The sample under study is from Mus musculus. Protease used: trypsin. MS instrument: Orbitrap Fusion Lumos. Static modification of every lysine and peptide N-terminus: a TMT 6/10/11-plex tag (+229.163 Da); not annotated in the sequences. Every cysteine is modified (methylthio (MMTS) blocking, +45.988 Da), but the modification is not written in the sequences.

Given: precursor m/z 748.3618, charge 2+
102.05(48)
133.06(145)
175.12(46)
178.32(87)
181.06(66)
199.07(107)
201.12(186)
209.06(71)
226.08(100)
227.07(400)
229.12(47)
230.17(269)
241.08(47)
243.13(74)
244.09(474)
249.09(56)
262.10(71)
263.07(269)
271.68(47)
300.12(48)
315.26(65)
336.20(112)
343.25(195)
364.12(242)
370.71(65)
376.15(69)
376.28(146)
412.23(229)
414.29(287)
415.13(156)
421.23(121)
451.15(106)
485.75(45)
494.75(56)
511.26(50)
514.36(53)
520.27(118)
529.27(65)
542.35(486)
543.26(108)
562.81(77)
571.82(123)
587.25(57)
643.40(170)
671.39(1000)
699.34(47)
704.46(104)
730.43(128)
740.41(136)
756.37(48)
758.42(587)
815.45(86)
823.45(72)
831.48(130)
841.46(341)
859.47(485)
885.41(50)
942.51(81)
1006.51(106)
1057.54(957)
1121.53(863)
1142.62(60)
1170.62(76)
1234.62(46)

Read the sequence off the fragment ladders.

With m/z 748.3618 and charge 2+, the precursor has a neutral mass of 1494.709 Da.

b ions: N-terminus first, starting mass one proton (1.007):
b1 343.25: +342.24 = L/I with the terminal +229.16
b2 414.29: +71.04 = A
b3 542.35: +128.06 = Q
b4 671.39: +129.04 = E
b5 758.42: +87.03 = S
b6 859.47: +101.05 = T
b7 1006.51: +147.04 = M(+15.99)
b8 1121.53: +115.02 = D
b9 1234.62: +113.09 = L/I
What remains between the final b ion and the whole peptide (MH+, less water)? 243.09 = a gap consistent with D + Q, or E + N, or G + W

Reading, N- to C-terminus: LAQESTM(+15.99)DL(243.09 Da) (unresolved stretches are given as masses). Each L may be isoleucine.

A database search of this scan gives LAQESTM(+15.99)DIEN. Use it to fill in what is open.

243.09 = EN (calculated 243.086)
Peptide mass: 1494.707 Da (calculated).

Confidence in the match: 99%
Ion assignments:
133.06 → y1
262.10 → y2
343.25 → b1
414.29 → b2
542.35 → b3
671.39 → b4
758.42 → b5
859.47 → b6
1006.51 → b7
1121.53 → b8
1234.62 → b9
244.09 → y2-18
740.41 → b5-18
841.46 → b6-18
942.51 → b7-64
1057.54 → b8-64
1170.62 → b9-64
315.26 → a1
514.36 → a3
643.40 → a4
730.43 → a5
831.48 → a6
201.12 → internal DI-28
229.12 → internal DI
243.13 → internal IE
249.09 → internal TM(+15.99)
263.07 → internal M(+15.99)D
364.12 → internal TM(+15.99)D
376.15 → internal M(+15.99)DI
451.15 → internal STM(+15.99)D
102.05 → imm. E
230.17 → intact tag